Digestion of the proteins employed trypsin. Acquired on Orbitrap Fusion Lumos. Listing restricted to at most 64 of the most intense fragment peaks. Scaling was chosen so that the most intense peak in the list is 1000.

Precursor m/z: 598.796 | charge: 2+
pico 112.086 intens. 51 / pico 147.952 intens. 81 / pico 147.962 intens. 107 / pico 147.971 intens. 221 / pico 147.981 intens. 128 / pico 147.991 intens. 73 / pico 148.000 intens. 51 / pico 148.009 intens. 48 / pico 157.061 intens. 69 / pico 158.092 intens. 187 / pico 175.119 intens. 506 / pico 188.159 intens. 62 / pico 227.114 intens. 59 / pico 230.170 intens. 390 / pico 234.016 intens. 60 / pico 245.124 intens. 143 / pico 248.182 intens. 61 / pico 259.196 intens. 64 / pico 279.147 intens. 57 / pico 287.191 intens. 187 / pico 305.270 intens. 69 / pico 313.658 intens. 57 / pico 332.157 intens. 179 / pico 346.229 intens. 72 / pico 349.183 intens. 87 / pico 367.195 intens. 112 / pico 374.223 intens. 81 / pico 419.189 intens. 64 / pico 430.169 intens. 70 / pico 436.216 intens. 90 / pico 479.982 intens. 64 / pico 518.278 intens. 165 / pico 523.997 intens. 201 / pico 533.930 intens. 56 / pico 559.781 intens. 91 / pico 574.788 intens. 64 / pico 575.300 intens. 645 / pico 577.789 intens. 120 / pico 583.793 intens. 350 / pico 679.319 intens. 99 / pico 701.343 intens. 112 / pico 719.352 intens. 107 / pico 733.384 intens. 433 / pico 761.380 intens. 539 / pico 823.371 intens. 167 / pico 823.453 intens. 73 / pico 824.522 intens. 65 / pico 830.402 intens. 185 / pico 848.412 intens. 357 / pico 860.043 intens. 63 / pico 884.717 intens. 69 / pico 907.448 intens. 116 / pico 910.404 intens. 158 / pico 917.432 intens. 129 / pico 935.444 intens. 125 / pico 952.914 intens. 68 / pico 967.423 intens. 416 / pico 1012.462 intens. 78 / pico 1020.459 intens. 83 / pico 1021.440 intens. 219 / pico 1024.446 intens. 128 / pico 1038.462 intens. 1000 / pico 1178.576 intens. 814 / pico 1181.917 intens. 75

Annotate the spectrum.
y1 +R = 175.119; y3 +SS = 349.183; y4 +S = 436.216; y6 +GW = 679.319; y8 +GS = 823.371; y9 +S = 910.404; b1 +(tmt)-G = 287.191; b2 +S = 374.223; b4 +GS = 518.278; b5 +G = 575.300; b6 +W = 761.380; b7 +S = 848.412; b8 +S = 935.444; y1-NH3 = 158.092; y2-NH3 = 245.124; y3-NH3 = 332.157; y4-NH3 = 419.189; b7-H2O = 830.402; b8-H2O = 917.432; a1 = 259.196; a2 = 346.229; a6 = 733.384; a8 = 907.448; imm(R-NH3) = 112.086; whole tag = 230.170

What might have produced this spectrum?
(tmt)-GSGSGWSSSR
Confidence: secure

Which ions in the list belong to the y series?
y1, y3, y4, y6, y8 and y9.

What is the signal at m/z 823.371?
m/z 823.371 = y8; the last 8 residues (GSGWSSSR), charge 1+.

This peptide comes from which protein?
Hornerin (HRNR, Q86YZ3, Homo sapiens), residues 1498 to 1507.